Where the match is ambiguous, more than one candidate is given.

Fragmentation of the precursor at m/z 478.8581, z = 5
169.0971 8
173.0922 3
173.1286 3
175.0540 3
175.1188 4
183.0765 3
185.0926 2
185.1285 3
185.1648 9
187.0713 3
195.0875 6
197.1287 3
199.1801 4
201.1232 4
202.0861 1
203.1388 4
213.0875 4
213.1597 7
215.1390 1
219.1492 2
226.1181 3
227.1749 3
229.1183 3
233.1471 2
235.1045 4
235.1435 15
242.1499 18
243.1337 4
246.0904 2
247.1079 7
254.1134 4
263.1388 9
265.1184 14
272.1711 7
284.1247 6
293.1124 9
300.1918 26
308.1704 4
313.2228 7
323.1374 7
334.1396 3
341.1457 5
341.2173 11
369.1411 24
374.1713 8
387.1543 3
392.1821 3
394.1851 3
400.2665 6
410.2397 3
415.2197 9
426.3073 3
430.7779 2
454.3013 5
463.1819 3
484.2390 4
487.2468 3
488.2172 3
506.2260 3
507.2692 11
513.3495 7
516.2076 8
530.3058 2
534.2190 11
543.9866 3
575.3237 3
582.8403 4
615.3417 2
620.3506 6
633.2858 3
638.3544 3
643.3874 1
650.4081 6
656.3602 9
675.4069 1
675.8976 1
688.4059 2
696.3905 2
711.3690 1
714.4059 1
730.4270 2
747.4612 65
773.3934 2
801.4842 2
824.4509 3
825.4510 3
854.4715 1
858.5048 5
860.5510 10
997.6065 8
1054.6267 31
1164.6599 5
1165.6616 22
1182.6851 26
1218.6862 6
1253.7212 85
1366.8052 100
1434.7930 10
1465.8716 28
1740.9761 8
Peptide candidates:
1. EAADFVEYVLAQGHLPHLKPR	99%
Mods: none
Bonds covered: 16 of 20
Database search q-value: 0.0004
Order not fixed by the main ion series: E1-D4, E7-Y8
Peak identities:
mz,ion
175.12,y1 +R
272.17,y2 +P
400.27,y3 +K
513.35,y4 +L
650.41,y5 +H
747.46,y6 +P
860.55,y7 +L
430.78,y7²⁺
997.61,y8 +H
1054.63,y9 +G
1182.69,y10 +Q
1253.72,y11 +A
1366.81,y12 +L
1465.87,y13 +V
387.15,b4
534.22,b5 +F
633.29,b6 +V
1165.66,y10-NH3
183.08,b2-H2O
254.11,b3-H2O
369.14,b4-H2O
516.21,b5-H2O
173.09,a2
506.23,a5
185.13,int(LA)
185.16,int(VL-CO)
187.07,int(AD)
195.09,int(GH)
201.12,int(VE-CO)
213.16,int(VL)
229.12,int(VE)
235.14,int(YV-CO)
263.14,int(YV)
265.12,int(EY-CO)
293.11,int(EY)
308.17,int(GHL)
334.14,int(ADF)
374.17,int(VEY-H2O)
392.18,int(VEY)
394.19,int(AQGH)

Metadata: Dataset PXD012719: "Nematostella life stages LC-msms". The analysed material came from Nematostella vectensis. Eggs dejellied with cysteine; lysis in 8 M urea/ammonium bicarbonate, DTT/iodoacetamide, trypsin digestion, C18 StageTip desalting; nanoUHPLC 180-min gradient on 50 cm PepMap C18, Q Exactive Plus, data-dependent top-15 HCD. Proteins were cut into peptides with trypsin. Fragment m/z values are singly charged equivalents where a charge could be assigned, and as recorded otherwise.